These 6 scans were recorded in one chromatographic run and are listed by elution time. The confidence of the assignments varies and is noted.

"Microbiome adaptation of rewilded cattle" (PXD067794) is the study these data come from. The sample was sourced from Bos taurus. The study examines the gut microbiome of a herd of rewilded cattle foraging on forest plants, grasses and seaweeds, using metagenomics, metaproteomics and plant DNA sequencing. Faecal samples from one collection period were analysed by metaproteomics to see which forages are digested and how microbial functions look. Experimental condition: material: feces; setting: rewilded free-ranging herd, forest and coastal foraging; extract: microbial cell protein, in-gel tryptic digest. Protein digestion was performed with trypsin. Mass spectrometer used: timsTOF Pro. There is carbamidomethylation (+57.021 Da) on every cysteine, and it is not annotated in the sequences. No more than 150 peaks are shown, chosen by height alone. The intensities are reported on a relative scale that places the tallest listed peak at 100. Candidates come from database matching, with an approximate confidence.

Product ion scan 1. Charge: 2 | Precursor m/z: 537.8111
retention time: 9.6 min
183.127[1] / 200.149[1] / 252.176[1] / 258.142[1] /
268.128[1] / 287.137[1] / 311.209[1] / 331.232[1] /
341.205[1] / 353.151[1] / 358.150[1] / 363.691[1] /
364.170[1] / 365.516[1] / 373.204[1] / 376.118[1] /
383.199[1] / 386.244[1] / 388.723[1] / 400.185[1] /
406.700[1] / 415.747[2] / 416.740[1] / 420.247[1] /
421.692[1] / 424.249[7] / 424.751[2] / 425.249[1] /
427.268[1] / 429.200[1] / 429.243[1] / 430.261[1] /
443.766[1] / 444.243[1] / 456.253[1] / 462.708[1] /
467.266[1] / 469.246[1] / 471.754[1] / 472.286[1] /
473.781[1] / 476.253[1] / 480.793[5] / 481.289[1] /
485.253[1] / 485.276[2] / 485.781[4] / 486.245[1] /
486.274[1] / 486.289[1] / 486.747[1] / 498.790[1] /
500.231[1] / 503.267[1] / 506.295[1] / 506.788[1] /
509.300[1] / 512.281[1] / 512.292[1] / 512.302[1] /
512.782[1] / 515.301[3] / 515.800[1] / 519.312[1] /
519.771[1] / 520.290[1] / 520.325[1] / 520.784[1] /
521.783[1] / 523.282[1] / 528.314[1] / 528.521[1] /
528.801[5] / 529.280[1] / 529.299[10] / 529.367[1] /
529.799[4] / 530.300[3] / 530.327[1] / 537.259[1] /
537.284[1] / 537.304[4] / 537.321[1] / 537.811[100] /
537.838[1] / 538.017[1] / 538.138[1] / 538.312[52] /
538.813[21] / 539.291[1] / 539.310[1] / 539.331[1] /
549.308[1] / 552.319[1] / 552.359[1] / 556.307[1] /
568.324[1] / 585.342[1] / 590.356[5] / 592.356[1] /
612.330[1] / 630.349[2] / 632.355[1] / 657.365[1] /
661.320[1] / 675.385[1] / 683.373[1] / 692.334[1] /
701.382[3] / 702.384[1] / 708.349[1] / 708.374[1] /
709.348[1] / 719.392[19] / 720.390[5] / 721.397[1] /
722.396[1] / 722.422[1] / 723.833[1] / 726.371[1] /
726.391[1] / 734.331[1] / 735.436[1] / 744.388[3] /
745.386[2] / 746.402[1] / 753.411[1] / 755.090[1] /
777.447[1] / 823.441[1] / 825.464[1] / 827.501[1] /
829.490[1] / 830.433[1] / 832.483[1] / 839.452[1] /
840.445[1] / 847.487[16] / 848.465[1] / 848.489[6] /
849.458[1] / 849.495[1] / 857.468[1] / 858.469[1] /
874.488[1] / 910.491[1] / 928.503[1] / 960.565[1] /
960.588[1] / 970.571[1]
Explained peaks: 331.232 (y3); 363.691 (b7-H2O 2+); 424.249 (y8 2+); 424.751 (y8 2+ iso1); 425.249 (y8 2+ iso2); 429.243 (b8 2+); 456.253 (b9-NH3 2+); 467.266 (b4-H2O); 480.793 (y9 2+); 485.276 (b4); 519.312 (y5); 528.314 (a5); 528.801 (parent-H2O 2+); 529.299 (parent-NH3 2+); 529.799 (parent-NH3 2+ iso1); 530.300 (parent-NH3 2+ iso2); 537.811 (parent 2+); 556.307 (b5); 590.356 (y6); 701.382 (y7-H2O); 702.384 (y7-H2O iso1); 719.392 (y7); 720.390 (y7 iso1); 721.397 (y7 iso2); 722.396 (y7 iso3); 726.371 (b7-H2O); 744.388 (b7); 745.386 (b7 iso1); 829.490 (y8-H2O); 839.452 (b8-H2O); 840.445 (b8-NH3); 847.487 (y8); 848.489 (y8 iso1); 849.495 (y8 iso2); 857.468 (b8); 858.469 (b8 iso1); 910.491 (b9-H2O); 928.503 (b9); 960.565 (y9)
Leading candidate: NLKEASTIAK, 0.99

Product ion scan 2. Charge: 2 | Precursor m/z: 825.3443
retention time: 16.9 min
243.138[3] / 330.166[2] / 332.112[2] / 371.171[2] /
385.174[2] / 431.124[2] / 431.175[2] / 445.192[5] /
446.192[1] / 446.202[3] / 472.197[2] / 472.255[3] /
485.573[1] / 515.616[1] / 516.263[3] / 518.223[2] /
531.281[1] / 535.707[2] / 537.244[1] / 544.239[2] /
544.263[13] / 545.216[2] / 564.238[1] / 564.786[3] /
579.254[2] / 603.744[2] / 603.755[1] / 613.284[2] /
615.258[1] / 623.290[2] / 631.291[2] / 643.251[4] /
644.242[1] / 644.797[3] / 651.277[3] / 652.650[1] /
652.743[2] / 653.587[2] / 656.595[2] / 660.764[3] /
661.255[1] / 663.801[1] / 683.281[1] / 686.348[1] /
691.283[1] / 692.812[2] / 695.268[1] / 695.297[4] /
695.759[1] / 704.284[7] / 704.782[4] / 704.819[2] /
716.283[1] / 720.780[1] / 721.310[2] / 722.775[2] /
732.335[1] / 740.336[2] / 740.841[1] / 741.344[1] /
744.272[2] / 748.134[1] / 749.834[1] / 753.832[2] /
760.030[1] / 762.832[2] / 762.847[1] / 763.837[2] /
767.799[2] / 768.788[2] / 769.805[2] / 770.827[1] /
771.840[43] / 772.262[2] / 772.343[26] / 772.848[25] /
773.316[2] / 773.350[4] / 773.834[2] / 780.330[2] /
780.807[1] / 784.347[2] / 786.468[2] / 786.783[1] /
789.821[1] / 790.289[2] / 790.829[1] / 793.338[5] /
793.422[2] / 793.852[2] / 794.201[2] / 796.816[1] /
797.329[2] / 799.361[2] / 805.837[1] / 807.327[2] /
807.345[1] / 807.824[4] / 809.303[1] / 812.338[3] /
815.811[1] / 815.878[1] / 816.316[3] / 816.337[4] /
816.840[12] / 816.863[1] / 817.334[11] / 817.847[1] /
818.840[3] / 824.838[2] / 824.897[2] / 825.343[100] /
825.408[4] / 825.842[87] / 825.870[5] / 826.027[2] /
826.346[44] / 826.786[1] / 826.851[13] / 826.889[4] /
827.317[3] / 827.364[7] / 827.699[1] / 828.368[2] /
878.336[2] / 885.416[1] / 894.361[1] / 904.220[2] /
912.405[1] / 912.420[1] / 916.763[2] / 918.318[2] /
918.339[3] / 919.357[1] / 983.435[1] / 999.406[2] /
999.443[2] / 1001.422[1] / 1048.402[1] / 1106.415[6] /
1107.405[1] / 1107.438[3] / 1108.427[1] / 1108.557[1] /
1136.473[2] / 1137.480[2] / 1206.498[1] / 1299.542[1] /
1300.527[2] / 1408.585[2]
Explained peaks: 243.138 (b2); 330.166 (b3); 431.175 (int(ESDV)); 445.192 (b4); 446.192 (b4 iso1); 516.263 (a5); 544.263 (b5); 613.284 (b6-H2O); 631.291 (b6); 660.764 (y10 2+); 695.268 (y11-H2O 2+); 695.759 (y11-NH3 2+); 704.284 (y11 2+); 704.782 (y11 2+ iso1); 732.335 (b7); 768.788 (y12 2+); 772.262 (y5-H2O); 790.289 (y5); 816.337 (parent-H2O 2+); 816.840 (parent-NH3 2+); 825.343 (parent 2+); 825.842 (parent 2+ iso1); 826.346 (parent 2+ iso2); 826.851 (parent 2+ iso3); 918.339 (y6); 1106.415 (y8)
Leading candidate: LESDVSTQM(diox)EYCR, 0.90

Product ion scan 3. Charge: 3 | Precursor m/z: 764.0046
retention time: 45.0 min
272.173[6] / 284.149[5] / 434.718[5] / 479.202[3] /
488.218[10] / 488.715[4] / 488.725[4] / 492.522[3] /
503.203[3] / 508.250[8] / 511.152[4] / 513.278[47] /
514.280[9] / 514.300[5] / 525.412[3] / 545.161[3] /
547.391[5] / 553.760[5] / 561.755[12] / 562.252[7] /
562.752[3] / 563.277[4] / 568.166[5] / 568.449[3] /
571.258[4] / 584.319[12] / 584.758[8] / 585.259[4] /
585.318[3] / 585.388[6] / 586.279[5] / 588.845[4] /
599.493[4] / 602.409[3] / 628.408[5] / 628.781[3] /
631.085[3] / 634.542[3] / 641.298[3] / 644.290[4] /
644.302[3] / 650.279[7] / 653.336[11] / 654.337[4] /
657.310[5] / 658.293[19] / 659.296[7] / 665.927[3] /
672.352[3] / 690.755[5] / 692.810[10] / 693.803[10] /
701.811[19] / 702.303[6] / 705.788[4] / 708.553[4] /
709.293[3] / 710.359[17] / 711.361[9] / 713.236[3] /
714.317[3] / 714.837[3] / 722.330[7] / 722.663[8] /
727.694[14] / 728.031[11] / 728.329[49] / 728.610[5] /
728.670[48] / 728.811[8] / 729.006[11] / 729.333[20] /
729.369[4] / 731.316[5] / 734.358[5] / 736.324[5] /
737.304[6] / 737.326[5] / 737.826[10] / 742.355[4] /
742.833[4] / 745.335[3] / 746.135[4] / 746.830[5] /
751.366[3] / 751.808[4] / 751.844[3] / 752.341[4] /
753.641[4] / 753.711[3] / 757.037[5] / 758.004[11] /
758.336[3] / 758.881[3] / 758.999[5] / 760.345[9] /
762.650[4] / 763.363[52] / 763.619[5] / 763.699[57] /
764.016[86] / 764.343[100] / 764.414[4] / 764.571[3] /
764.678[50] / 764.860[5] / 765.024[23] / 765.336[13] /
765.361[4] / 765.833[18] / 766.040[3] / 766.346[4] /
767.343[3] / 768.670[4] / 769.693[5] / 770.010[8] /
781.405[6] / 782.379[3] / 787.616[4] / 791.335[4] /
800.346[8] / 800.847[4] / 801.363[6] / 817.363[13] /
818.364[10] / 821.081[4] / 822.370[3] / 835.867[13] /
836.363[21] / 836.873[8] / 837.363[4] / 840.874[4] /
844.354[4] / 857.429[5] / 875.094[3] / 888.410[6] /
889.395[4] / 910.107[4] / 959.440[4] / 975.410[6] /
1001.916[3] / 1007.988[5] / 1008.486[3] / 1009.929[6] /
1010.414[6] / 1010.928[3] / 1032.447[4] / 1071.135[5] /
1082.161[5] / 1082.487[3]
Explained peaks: none made
Leading candidate: not identified

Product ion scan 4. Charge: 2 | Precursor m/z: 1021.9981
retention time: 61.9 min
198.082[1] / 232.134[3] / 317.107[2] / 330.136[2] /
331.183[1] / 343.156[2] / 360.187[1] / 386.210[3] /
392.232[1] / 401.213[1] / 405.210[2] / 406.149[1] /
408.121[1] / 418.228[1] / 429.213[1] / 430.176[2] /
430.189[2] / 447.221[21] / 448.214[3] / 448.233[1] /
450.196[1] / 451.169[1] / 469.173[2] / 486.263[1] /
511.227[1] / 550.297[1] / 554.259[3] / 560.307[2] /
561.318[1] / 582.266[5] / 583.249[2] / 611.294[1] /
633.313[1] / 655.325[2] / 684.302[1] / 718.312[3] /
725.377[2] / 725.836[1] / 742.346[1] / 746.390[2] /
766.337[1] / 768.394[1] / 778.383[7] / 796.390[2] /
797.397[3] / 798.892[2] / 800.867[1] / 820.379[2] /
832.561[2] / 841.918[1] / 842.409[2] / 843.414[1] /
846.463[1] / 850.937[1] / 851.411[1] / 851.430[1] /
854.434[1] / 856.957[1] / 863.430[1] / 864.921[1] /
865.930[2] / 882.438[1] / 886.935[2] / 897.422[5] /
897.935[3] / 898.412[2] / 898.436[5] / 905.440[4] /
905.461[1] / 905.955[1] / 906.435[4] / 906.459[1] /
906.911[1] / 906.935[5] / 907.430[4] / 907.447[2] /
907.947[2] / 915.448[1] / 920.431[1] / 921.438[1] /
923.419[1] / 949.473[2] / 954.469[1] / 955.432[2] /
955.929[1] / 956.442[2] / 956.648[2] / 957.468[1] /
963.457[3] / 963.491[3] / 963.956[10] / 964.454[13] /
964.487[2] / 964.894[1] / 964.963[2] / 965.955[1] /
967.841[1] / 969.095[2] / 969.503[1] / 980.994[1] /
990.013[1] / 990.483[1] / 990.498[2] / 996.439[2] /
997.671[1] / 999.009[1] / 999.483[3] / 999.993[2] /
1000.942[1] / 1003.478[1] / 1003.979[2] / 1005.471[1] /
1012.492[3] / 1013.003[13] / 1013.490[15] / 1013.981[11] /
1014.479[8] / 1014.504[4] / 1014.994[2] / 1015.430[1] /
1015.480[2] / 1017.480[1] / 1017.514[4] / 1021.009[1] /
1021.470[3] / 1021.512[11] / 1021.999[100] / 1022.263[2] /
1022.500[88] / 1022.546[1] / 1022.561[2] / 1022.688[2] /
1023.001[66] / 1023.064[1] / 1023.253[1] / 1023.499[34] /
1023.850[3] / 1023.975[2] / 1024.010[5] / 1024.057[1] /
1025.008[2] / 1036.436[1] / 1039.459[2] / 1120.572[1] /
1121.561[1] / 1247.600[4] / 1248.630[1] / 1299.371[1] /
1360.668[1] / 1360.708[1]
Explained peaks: 232.134 (y2); 343.156 (y3-NH3); 360.187 (y3); 429.213 (y4-H2O); 430.189 (y4-NH3); 447.221 (y4); 451.169 (b4-H2O); 469.173 (b4); 560.307 (y5); 582.266 (b5); 742.346 (b12 2+); 746.390 (y6); 768.394 (a7); 778.383 (b7-H2O); 796.390 (b7); 798.892 (b13 2+); 842.409 (b14 2+); 897.422 (b8); 897.935 (b15-NH3 2+); 898.436 (b15-NH3 2+ iso1); 906.435 (b15 2+); 906.935 (b15 2+ iso1); 907.430 (b15 2+ iso2); 954.469 (b16-H2O 2+); 963.457 (b16 2+); 999.483 (y8-H2O); 1013.003 (parent-H2O 2+); 1013.490 (parent-NH3 2+); 1017.514 (y8); 1021.999 (parent 2+); 1022.500 (parent 2+ iso1); 1247.600 (y10); 1360.668 (y11)
Leading candidate: AYSM(ox)LTITERDWLSQNV, 0.99

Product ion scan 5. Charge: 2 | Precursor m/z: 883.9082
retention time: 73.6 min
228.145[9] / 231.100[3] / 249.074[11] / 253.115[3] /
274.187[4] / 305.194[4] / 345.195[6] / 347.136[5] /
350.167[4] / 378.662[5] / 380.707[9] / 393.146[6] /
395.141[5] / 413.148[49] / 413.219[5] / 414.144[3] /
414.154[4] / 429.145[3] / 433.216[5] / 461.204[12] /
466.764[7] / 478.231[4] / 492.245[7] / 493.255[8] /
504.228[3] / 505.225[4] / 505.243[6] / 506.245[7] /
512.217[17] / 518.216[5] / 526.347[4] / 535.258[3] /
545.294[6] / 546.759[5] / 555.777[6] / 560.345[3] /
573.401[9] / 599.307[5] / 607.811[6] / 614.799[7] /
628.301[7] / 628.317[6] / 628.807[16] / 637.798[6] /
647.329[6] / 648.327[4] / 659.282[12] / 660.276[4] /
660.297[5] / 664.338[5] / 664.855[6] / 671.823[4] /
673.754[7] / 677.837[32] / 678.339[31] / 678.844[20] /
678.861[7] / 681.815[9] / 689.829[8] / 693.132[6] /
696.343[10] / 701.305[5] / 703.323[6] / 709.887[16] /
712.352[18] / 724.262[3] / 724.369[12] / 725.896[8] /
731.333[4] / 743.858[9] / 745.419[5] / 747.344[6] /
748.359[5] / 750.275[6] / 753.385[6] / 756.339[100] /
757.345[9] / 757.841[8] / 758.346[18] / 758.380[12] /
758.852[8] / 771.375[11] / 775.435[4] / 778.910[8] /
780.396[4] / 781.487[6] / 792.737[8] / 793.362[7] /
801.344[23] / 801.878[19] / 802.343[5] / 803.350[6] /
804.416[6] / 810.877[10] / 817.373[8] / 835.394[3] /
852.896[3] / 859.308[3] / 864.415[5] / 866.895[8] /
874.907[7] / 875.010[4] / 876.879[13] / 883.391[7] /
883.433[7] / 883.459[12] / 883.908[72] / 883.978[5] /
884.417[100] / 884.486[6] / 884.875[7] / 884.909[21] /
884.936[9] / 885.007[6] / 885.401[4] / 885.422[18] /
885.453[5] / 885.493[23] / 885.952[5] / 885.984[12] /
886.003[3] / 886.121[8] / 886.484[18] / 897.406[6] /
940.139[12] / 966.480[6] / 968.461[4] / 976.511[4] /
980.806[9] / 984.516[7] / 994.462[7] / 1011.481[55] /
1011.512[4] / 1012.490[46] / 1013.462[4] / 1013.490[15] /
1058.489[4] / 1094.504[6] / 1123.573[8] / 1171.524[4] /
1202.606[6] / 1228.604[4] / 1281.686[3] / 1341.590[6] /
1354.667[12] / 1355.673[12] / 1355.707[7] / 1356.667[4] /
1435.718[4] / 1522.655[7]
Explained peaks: 228.145 (b2); 253.115 (y2); 347.136 (int(VCS)); 395.141 (y3-H2O); 413.148 (y3); 413.219 (int(W(ox)PL)); 414.154 (y3 iso1); 504.228 (int(PFVC)); 506.245 (b8 2+); 512.217 (y4); 628.301 (b10 2+); 659.282 (y5); 677.837 (b11 2+); 678.339 (b11 2+ iso1); 678.844 (b11 2+ iso2); 756.339 (y6); 757.345 (y6 iso1); 801.344 (b6); 802.343 (b6 iso1); 874.907 (parent-H2O 2+); 883.908 (parent 2+); 884.417 (parent 2+ iso1); 966.480 (y8); 994.462 (b8-NH3); 1011.481 (b8); 1012.490 (b8 iso1); 1013.490 (b8 iso2); 1354.667 (b11); 1355.673 (b11 iso1); 1356.667 (b11 iso2); 1522.655 (y12-NH3)
Leading candidate: RAPCNW(ox)PLPFVCSF, 0.30; else RAP(ox)CNWPLPFVCSF, 0.10; else another sequence or form, 0.60

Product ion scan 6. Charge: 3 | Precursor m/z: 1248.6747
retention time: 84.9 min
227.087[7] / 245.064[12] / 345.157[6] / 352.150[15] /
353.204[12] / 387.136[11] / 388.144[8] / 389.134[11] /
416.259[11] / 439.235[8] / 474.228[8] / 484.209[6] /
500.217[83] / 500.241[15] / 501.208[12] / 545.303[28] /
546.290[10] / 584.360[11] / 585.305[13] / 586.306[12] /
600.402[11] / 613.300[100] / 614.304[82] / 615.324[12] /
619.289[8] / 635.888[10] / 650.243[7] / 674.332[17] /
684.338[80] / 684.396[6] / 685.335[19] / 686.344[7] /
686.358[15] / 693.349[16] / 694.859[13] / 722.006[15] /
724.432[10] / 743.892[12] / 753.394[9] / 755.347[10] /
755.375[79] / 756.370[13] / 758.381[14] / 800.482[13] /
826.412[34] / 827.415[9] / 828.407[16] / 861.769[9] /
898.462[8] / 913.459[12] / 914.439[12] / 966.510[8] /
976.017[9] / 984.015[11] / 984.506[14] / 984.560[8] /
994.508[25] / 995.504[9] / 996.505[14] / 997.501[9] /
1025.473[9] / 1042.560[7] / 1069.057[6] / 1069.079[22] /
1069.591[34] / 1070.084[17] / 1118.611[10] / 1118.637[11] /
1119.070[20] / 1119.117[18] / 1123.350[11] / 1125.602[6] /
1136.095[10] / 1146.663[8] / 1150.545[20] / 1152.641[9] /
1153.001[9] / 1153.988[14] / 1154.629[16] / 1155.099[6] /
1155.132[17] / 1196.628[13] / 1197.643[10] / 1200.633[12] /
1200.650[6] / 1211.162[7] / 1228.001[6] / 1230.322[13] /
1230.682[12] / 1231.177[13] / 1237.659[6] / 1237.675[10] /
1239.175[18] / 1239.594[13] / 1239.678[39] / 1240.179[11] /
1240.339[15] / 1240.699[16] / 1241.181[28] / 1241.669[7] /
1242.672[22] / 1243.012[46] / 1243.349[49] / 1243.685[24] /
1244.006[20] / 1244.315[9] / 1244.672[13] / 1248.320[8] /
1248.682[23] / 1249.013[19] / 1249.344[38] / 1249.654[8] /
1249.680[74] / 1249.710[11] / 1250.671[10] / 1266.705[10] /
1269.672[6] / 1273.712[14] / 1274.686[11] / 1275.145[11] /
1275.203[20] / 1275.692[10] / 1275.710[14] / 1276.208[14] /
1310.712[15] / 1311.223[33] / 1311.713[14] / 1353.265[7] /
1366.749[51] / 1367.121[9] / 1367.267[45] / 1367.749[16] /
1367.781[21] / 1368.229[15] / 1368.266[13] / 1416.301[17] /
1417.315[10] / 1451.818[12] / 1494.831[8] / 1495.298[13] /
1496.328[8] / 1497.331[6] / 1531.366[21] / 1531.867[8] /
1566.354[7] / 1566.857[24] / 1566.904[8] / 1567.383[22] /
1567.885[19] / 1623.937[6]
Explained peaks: none made
Leading candidate: none found